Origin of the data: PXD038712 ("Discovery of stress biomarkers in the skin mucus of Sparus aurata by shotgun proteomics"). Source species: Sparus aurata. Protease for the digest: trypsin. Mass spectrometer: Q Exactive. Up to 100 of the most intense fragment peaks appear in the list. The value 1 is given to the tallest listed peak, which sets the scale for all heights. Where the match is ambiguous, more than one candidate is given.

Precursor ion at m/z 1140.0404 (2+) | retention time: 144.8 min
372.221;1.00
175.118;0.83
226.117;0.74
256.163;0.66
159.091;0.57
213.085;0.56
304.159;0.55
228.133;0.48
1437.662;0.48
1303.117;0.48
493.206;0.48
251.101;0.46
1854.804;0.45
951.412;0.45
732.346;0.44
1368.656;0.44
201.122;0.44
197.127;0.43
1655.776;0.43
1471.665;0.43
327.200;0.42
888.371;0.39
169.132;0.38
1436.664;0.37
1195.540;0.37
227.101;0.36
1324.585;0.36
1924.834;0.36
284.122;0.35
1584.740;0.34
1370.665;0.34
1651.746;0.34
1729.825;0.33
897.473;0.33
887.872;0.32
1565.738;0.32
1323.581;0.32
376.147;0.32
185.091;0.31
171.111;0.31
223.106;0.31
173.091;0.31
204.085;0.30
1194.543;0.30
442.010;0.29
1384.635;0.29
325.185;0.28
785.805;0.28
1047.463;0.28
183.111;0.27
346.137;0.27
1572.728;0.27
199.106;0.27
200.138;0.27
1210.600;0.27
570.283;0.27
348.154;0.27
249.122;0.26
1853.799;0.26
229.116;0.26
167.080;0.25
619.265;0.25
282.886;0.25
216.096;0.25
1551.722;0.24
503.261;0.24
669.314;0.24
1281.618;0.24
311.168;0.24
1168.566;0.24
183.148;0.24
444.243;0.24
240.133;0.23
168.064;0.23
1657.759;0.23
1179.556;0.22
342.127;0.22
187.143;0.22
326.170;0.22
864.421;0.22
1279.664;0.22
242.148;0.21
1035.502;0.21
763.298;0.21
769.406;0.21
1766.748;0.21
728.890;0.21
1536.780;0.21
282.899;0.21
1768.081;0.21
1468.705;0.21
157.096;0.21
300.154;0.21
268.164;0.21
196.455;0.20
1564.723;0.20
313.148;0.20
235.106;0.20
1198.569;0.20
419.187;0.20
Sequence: GVVVASDSGALEFWELAEDER, 0.99
Modifications: none
Molecular formula: C100H151N25O36
Calculated mass: 2278.0754 Da
Bond coverage: 16 of 20
Protein's organism: Sparus aurata
Explained peaks: {"175.118": "y1", "304.159": "y2", "419.187": "y3", "619.265": "y5", "732.346": "y6", "1047.463": "y8", "1194.543": "y9", "1323.581": "y10", "1436.664": "y11", "1564.723": "y13", "1651.746": "y14", "1766.748": "y15", "1853.799": "y16", "1924.834": "y17", "157.096": "b2", "256.163": "b3", "159.091": "imm. W", "1195.540": "y9 13C", "1324.585": "y10 13C", "1437.662": "y11 13C", "1565.738": "y13 13C", "1854.804": "y16 13C"}